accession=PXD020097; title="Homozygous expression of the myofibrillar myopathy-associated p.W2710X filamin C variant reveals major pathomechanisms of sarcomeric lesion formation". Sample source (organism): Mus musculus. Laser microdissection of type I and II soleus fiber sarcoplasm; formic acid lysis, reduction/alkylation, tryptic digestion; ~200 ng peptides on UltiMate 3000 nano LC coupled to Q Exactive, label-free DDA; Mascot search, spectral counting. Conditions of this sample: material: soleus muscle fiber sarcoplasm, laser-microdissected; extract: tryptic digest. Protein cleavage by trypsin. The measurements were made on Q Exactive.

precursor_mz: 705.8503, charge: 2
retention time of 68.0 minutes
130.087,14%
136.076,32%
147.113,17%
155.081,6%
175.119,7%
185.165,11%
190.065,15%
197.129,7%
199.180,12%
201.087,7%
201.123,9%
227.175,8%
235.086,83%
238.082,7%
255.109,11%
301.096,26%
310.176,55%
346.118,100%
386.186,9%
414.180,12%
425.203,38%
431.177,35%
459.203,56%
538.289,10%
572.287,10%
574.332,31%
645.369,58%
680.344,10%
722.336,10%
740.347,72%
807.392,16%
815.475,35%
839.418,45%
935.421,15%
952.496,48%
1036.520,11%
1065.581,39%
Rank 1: [+57.0215]-C[+57.0215]QILVSDIDYK
Match confidence: more likely than not, 75%
Interpreted peaks:
130.087  y1-NH3
136.076  Y immonium
147.113  y1
190.065  a1
199.180  int. IL-CO
227.175  int. IL
310.176  y2
346.118  b2
425.203  y3
431.177  int. SDID
459.203  b3
538.289  y4
572.287  b4
722.336  y6-H2O
740.347  y6
839.418  y7
952.496  y8
1065.581  y9